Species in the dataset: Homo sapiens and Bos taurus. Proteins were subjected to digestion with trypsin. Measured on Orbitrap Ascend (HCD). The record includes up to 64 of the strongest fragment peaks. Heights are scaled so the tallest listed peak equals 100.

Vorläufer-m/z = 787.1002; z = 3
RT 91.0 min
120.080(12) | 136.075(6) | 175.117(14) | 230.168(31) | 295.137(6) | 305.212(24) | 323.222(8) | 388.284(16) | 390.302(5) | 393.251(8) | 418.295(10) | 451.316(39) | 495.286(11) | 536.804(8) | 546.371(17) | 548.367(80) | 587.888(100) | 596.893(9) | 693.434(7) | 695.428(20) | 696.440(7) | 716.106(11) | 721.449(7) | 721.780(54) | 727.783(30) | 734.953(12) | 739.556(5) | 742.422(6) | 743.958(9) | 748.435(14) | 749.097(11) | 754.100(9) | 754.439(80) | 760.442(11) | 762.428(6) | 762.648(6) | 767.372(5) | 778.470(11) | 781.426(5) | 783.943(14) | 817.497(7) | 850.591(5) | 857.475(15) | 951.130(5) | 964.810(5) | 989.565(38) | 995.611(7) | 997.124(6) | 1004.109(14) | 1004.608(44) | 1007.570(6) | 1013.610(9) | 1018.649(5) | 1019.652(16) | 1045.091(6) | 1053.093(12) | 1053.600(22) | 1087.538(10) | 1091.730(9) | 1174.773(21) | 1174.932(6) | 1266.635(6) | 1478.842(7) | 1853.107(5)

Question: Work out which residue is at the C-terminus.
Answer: K = lysine.

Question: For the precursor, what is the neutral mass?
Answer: (m/z − 1.00728) × 3 = 2358.279 Da.

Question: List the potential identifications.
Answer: [+304.2071]-IK[+304.2071]LQT[+79.9663]PNT[+79.9663]FPK[+304.2071], confident

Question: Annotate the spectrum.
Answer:
120.080  immonium F
305.212  whole tag
390.302  a1
418.295  b1
451.316  y1
495.286  y6-98(2+)
546.371  b4(2+)
548.367  y2
587.888  b5-98(2+)
693.434  b7-98(2+)
695.428  y3
742.422  b7(2+)
754.439  prec-98(3+)
778.470  y4-98
781.426  prec-17(3+)
783.943  b8-98(2+)
850.591  b2
857.475  b9-98(2+)
989.565  y6-98
1087.538  y6
1091.730  b4
1174.773  b5-98

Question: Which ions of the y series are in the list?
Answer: y1, y2, y3 and y6.

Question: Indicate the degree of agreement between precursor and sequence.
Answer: Computed m/z 787.1051, giving -6.2 ppm error.